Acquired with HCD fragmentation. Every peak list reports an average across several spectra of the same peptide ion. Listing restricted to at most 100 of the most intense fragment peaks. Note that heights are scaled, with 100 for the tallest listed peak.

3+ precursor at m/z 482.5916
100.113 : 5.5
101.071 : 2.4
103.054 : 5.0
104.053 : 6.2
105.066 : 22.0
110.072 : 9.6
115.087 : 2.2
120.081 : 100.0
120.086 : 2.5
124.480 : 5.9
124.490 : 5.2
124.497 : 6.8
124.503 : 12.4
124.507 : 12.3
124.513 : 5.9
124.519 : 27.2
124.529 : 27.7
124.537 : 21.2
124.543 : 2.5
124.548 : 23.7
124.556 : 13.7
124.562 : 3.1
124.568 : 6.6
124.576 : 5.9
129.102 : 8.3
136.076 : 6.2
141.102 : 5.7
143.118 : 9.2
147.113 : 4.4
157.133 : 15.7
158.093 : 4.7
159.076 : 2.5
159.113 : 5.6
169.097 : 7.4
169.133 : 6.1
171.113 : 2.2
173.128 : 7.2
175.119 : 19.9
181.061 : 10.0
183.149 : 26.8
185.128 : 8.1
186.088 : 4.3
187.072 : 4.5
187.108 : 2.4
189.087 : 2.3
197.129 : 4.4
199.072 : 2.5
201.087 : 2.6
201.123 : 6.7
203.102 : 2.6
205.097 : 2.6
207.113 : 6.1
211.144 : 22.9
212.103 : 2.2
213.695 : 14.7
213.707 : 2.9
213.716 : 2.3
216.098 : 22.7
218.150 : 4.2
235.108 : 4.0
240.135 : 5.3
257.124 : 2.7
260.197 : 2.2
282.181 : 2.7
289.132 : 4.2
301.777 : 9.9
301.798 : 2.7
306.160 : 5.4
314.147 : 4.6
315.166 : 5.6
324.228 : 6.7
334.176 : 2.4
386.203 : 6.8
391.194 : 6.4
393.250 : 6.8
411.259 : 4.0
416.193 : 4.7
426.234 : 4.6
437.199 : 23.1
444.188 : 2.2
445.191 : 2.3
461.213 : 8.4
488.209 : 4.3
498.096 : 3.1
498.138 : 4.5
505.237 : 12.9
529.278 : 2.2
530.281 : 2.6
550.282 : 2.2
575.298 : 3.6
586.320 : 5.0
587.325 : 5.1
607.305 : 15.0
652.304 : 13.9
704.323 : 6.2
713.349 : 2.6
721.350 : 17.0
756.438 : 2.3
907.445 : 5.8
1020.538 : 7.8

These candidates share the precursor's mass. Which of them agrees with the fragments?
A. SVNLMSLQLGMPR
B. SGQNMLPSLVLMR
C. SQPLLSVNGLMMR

Candidate C: SQPLLSVNGLMMR.

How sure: 99%
Fragment assignments: y3 = 437.199 | b2 = 216.098 | y1 = 175.119 | y6 = 721.350 | y5 = 607.305 | y9 = 1020.538 | imm M = 104.053 | y6-NH3 = 704.323 | y8 = 907.445 | y2 = 306.160 | y1-NH3 = 158.093 | b4 = 426.234 | y2-NH3 = 289.132 | b2-NH3 = 199.072 | imm Q = 101.071 | y4 = 550.282